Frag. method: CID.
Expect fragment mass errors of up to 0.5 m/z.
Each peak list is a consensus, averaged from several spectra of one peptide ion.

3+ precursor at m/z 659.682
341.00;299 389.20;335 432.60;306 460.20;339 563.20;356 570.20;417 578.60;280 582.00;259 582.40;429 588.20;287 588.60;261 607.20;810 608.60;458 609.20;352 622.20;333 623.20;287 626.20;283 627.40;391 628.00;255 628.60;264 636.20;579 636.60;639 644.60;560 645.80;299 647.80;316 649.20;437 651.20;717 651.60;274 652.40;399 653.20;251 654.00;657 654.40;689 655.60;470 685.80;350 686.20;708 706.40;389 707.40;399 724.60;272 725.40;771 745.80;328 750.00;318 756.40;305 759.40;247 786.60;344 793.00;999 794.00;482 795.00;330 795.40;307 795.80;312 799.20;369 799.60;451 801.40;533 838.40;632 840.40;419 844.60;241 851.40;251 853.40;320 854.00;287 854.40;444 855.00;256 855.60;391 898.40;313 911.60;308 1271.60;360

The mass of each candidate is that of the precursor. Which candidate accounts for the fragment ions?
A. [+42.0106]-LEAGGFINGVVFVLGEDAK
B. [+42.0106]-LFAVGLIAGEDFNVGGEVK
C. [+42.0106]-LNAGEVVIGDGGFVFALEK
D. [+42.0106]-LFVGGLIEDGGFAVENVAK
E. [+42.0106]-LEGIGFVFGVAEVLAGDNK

Answer: C

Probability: 99%
Fragment assignments: b(3) (341.00), y(3) (389.20), y(4) (460.20), b(12)++ (563.20), y(11)++ (570.20), y(5) (607.20), b(6) (626.20), b(13)++ (636.60), precursor-H2O+++ (654.00), b(14)++ (686.20), y(6) (706.40), b(7) (725.40), b(15)++ (759.40), b(16)++ (795.40), b(8) (838.40), b(17)++ (851.40), y(7) (853.40), y(17)++ (854.40), y(18)++ (911.60), b(13) (1271.60)